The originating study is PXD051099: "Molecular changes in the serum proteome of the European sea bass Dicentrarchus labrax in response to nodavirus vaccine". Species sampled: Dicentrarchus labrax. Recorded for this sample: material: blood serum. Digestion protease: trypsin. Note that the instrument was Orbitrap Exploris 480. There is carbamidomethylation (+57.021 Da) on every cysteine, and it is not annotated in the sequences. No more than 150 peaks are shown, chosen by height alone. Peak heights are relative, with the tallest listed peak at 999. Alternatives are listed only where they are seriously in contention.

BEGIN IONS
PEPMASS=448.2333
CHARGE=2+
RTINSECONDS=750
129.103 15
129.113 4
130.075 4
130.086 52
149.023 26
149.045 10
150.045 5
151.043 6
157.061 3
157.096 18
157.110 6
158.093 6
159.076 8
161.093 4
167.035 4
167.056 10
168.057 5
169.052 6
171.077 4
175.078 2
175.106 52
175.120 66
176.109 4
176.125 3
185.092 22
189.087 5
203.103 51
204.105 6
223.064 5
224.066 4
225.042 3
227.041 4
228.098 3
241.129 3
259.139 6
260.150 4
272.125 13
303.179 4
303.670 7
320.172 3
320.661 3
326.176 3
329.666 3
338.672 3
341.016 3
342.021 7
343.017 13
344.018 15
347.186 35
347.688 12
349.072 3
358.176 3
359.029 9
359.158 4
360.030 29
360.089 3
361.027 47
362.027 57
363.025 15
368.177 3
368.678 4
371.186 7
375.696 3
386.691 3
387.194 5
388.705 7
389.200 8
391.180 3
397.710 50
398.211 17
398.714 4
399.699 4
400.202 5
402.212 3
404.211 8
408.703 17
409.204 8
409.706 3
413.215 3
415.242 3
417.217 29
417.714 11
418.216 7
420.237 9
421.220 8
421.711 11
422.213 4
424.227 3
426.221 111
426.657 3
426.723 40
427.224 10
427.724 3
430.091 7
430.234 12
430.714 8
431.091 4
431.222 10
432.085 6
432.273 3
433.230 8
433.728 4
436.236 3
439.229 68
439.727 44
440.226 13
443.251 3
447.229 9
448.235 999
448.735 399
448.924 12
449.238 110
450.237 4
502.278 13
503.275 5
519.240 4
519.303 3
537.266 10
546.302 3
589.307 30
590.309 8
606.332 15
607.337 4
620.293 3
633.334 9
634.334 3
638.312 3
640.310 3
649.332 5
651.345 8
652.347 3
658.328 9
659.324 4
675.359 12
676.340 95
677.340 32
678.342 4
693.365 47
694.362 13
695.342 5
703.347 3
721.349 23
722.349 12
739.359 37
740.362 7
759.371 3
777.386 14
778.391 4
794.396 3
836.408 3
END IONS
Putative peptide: TTSSSTRR (prob. 0.99)
Modifications: none | From protein: Keratin, type II cytoskeletal 1 (KRT1, P04264) | Organism: Homo sapiens
Identified fragments:
- imm. R, 129.113
- y1-18, 157.110
- y1-17, 158.093
- TS-28 internal, 161.093
- TS-18 internal, 171.077
- a2, 175.106
- y1, 175.120
- a2 isotope, 176.109
- y1 isotope, 176.125
- b2-18, 185.092
- TS internal, 189.087
- b2, 203.103
- b2 isotope, 204.105
- b3-18, 272.125
- y5^2, 303.670
- y6-17^2, 338.672
- y6^2, 347.186
- y6^2 isotope, 347.688
- b4-18, 359.158
- y7-18^2, 388.705
- y7-17^2, 389.200
- y7^2, 397.710
- y7^2 isotope, 398.211
- y7^2 2nd isotope, 398.714
- y3-17, 415.242
- y3, 432.273
- p-18^2, 439.229
- p-18^2 isotope, 439.727
- p-18^2 2nd isotope, 440.226
- p^2, 448.235
- p^2 isotope, 448.735
- p^2 2nd isotope, 449.238
- y4-17, 502.278
- y4, 519.303
- y5-17, 589.307
- y5-17 isotope, 590.309
- y5, 606.332
- y5 isotope, 607.337
- y6-18, 675.359
- y6-17, 676.340
- y6-17 isotope, 677.340
- y6-17 2nd isotope, 678.342
- y6, 693.365
- y6 isotope, 694.362
- b7, 721.349
- b7 isotope, 722.349
- y7-17, 777.386
- y7-17 isotope, 778.391